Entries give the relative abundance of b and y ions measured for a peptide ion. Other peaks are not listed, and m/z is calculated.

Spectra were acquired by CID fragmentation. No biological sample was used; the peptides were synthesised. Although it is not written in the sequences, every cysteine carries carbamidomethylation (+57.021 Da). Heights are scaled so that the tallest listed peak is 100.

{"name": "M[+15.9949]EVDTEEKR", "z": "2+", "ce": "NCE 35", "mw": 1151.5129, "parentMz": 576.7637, "mz_array": [175.119, 277.085, 303.214, 376.154, 389.190, 432.257, 438.725, 489.708, 491.181, 503.246, 561.299, 662.347, 721.271, 777.374, 850.313, 876.442, 978.408, 1005.485], "intensity_array": [17, 35, 52, 57, 4, 48, 30, 13, 52, 22, 43, 91, 22, 100, 26, 74, 17, 13], "ann": ["y1", "b2", "y2", "b3", "y6^2", "y3", "y7^2", "b8^2", "b4", "y8^2", "y4", "y5", "b6", "y6", "b7", "y7", "b8", "y8"]}

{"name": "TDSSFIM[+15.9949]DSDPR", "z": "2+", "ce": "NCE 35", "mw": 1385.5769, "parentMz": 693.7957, "mz_array": [217.082, 272.172, 304.114, 387.199, 391.146, 474.231, 498.726, 538.214, 542.242, 585.758, 589.258, 651.298, 736.293, 798.334, 849.377, 913.361, 996.445, 1000.393, 1083.478, 1115.420, 1170.510], "intensity_array": [2, 100, 4, 5, 2, 6, 2, 7, 1, 21, 15, 11, 37, 5, 34, 7, 14, 7, 8, 99, 6], "ann": ["b2", "y2", "b3", "y3", "b4", "y4", "y8^2", "b5", "y9^2", "y10^2", "y5", "b6", "y6", "b7", "y7", "b8", "y8", "b9", "y9", "b10", "y10"]}

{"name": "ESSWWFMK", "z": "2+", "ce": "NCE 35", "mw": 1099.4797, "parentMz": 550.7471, "mz_array": [217.082, 278.153, 399.194, 425.222, 442.710, 611.301, 676.273, 797.380, 884.412, 954.381], "intensity_array": [2, 17, 3, 63, 12, 100, 1, 10, 9, 3], "ann": ["b2", "y2", "y5^2", "y3", "y6^2", "y4", "b5", "y5", "y6", "b7"]}

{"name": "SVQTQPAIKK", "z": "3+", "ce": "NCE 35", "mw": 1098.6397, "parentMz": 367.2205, "mz_array": [187.108, 278.694, 315.166, 393.248, 457.277, 506.811, 556.382], "intensity_array": [21, 2, 2, 13, 100, 1, 2], "ann": ["b2", "y5^2", "b3", "y7^2", "y8^2", "y9^2", "y5"]}

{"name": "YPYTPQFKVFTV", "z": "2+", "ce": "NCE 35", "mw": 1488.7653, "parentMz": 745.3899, "mz_array": [219.134, 261.123, 366.202, 424.187, 465.271, 483.276, 525.234, 533.800, 562.792, 593.366, 615.332, 622.287, 636.327, 663.858, 686.850, 750.346, 868.493, 897.414, 965.545, 1025.509, 1066.593, 1124.578, 1229.656, 1271.646], "intensity_array": [5, 13, 6, 11, 1, 20, 45, 2, 7, 9, 3, 17, 14, 32, 17, 5, 2, 16, 100, 11, 21, 23, 13, 21], "ann": ["y2", "b2", "y3", "b3", "y4", "y8^2", "b4", "y9^2", "b9^2", "y5", "y10^2", "b5", "b10^2", "y11^2", "b11^2", "b6", "y7", "b7", "y8", "b8", "y9", "b9", "y10", "b10"]}

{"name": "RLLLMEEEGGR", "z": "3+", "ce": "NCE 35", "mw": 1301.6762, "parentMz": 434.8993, "mz_array": [175.119, 209.606, 232.140, 248.684, 270.192, 274.127, 289.162, 314.204, 338.648, 378.725, 383.277, 404.169, 418.204, 443.247, 460.711, 496.361, 507.768, 517.253, 536.279, 547.247, 564.790, 573.795, 627.401, 676.290, 756.444, 807.330, 885.486], "intensity_array": [5, 5, 11, 2, 2, 21, 99, 19, 33, 73, 13, 21, 81, 20, 4, 81, 100, 3, 11, 62, 4, 1, 59, 27, 24, 1, 8], "ann": ["y1", "y4^2", "y2", "b4^2", "b2", "y5^2", "y3", "b5^2", "y6^2", "b6^2", "b3", "y7^2", "y4", "b7^2", "y8^2", "b4", "b8^2", "y9^2", "b9^2", "y5", "b10^2", "y10^2", "b5", "y6", "b6", "y7", "b7"]}

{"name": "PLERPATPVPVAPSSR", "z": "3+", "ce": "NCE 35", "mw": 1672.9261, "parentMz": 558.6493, "mz_array": [357.201, 383.216, 431.743, 446.236, 455.261, 481.277, 496.288, 517.273, 529.803, 541.304, 579.338, 614.856, 616.341, 667.881, 706.898, 713.394, 732.402, 765.425, 788.944, 812.462, 961.547], "intensity_array": [100, 3, 19, 18, 5, 97, 2, 24, 6, 5, 7, 9, 6, 1, 2, 80, 7, 11, 2, 1, 50], "ann": ["y7^2", "b7^2", "b8^2", "y4", "y9^2", "b9^2", "b4", "y5", "b10^2", "y11^2", "b11^2", "b12^2", "y6", "y13^2", "b14^2", "y7", "y14^2", "b7", "y15^2", "y8", "b9"]}